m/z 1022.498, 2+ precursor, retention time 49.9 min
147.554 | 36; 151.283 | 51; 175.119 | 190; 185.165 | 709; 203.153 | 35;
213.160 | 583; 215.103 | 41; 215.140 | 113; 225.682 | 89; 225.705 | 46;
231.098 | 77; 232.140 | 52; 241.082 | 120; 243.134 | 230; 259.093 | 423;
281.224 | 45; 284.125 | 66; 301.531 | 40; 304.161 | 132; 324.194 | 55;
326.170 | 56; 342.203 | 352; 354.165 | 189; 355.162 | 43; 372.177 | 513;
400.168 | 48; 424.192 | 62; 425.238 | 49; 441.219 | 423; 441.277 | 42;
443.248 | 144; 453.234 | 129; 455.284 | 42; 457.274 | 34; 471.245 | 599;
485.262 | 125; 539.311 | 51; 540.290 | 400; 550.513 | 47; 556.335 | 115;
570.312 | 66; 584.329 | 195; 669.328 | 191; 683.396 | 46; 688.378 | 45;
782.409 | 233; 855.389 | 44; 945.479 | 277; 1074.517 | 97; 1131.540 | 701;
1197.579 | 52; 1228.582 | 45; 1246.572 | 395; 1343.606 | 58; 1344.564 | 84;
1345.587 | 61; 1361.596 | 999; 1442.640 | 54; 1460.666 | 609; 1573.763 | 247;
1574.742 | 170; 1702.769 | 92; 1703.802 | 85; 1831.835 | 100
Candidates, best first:
#1 VIEELVDDGEYLEVHER (leaning)
#2 VIEEIVDDGEYLEVHER (doubtful)
Leucine and isoleucine cannot be told apart here.
Precursor neutral mass: 2042.981 Da
Fragment assignments under the best match: y1 175.12, a2 185.17, b2 213.16, internal VD 215.10, internal IE-CO 215.14, internal EE-CO 231.10, internal EE-H2O 241.08, internal IE 243.13, internal EE 259.09, y2 304.16, b3-H2O 324.19, b3 342.20, internal IEE-H2O 354.17, internal IEE 372.18, y3-NH3 424.19, y3 441.22, a4 443.25, b4-H2O 453.23, b4 471.25, internal IEEL 485.26, y4 540.29, a5 556.34, b5 584.33, y5 669.33, b6 683.40, y6 782.41, y7 945.48, y8 1074.52, y9 1131.54, y10 1246.57, y11-NH3 1344.56, y11 1361.60, y12-H2O 1442.64, y12 1460.67, y13 1573.76, y15 1831.84

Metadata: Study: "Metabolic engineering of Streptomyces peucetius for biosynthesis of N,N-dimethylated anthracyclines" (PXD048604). The material is from Streptomyces peucetius subsp. caesius. The enzyme used for digestion was trypsin. How were the spectra acquired? On Q Exactive HF, using HCD.